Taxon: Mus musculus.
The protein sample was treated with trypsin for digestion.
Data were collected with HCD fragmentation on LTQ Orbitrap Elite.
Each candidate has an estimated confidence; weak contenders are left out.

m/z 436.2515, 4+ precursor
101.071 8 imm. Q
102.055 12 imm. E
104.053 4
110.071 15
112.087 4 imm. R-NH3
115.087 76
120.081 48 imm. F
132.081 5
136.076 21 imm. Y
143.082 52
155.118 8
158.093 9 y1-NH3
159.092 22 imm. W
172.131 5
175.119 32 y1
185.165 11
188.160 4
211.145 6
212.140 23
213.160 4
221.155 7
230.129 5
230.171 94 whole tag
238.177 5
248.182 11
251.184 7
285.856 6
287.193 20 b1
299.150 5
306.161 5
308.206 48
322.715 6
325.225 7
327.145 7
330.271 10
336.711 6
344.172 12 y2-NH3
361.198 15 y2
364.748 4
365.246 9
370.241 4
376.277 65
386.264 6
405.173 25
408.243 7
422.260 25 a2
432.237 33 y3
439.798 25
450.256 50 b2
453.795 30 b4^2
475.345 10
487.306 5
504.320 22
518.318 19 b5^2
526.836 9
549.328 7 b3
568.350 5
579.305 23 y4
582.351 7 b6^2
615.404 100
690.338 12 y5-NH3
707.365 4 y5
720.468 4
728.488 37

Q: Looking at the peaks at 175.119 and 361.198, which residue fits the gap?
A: The peaks are 186.079 apart, matching tryptophan (W) with residue mass 186.079.

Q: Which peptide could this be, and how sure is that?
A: [+229.1629]-GYVK[+229.1629]EQFAWR
Confidence: 0.99

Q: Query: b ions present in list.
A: b1, b2, b3, b4, b5 and b6.

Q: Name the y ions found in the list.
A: y1, y2, y3, y4 and y5.